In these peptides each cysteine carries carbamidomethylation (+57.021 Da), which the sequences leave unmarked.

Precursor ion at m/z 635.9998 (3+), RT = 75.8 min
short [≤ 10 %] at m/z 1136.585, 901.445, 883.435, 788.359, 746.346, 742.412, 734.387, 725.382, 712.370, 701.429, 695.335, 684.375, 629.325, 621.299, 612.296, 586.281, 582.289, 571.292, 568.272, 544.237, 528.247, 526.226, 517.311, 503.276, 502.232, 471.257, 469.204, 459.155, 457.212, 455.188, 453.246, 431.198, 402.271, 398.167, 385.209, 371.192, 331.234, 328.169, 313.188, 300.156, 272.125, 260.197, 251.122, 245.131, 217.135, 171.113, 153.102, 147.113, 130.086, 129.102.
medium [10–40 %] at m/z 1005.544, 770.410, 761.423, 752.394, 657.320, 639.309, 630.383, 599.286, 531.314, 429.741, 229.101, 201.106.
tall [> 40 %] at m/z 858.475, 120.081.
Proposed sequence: LGEGTGAALMFPMVEAALK
Assignment confidence: 99%
Alternatives: none close
Chemical formula: C85H140N20O25S2
Theoretical neutral mass: 1904.9740 Da
Precursor error: +1.9 ppm
Explained intensity: 88%
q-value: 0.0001
Protein match: Nicotinate-nucleotide--dimethylbenzimidazole phosphoribosyltransferase (cobT, A0A857DIK5)
Stretches of unproven order: L1-G2, G4-A7
Annotated peaks: {"F immonium": 120.08, "y8": 858.48, "y8^2": 429.74, "y6": 630.38, "y7": 761.42, "int(PMVEAA)": 599.29, "b8-H2O": 639.31, "b8": 657.32, "b9-H2O": 752.39, "y9": 1005.54, "b9": 770.41, "int(PM-CO)": 201.11, "int(PM)": 229.10, "y5": 531.31, "y4": 402.27, "int(PMVE)": 457.21, "int(PMVEA)": 528.25, "int(PMV)": 328.17, "b10-H2O": 883.44, "y1": 147.11, "b10": 901.45, "b2-H2O": 153.10, "b7-H2O": 568.27, "y2": 260.20, "b3": 300.16, "y10": 1136.59, "y1-H2O": 129.10, "y3": 331.23, "y1-NH3": 130.09, "b7": 586.28, "int(VEAA)": 371.19, "a8": 629.33, "a9": 742.41, "y9^2": 503.28, "int(LM)": 245.13, "b2": 171.11, "int(MVEA)": 431.20, "int(EAA)": 272.13, "int(GAAL)": 313.19, "int(EAAL)": 385.21}

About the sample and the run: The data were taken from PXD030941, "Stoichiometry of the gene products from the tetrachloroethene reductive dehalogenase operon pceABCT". Species: Dehalobacter restrictus. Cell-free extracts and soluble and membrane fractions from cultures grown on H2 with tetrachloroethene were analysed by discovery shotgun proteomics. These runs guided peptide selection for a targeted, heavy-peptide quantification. Proteolysis was carried out with trypsin. Fragmentation was carried out by HCD, with Orbitrap Exploris 480 as the instrument.